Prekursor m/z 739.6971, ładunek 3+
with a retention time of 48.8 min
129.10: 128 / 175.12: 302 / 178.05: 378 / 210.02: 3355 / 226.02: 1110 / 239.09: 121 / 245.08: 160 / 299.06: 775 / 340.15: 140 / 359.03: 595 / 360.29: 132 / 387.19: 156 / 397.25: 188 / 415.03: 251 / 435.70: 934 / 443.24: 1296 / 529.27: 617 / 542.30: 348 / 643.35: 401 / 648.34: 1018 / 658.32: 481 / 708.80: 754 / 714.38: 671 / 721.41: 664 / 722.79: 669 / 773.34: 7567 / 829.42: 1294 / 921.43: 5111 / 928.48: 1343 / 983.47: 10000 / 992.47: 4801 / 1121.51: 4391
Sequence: RESGVEDPLLEAGSESGGGSKR - 90%
Formula: C89H149N29O37
Theoretical neutral mass: 2216.0669 Da
Precursor error: +1.2 ppm
Backbone bonds with an ion: 10 of 21
Taxon: Chlamydomonas reinhardtii
Neutral mass: 2216.069 Da
Residues the ladder does not order: R1-V5, G13-E15, S16-K21
Fragment matches: {"175.12": "y1", "648.34": "y7", "921.43": "y10", "992.47": "y11", "1121.51": "y12", "529.27": "b5", "658.32": "b6", "773.34": "b7", "435.70": "b8 2+", "983.47": "b9", "245.08": "int(ED)"}

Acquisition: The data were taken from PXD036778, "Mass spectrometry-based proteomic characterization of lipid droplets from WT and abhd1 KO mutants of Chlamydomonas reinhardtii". The biological material was derived from Chlamydomonas reinhardtii. Recorded for this sample: material: isolated lipid droplets; treatment: nitrogen starvation; genotype: abhd1-2 knockout. Cleaved with trypsin. These spectra were measured on Q Exactive HF.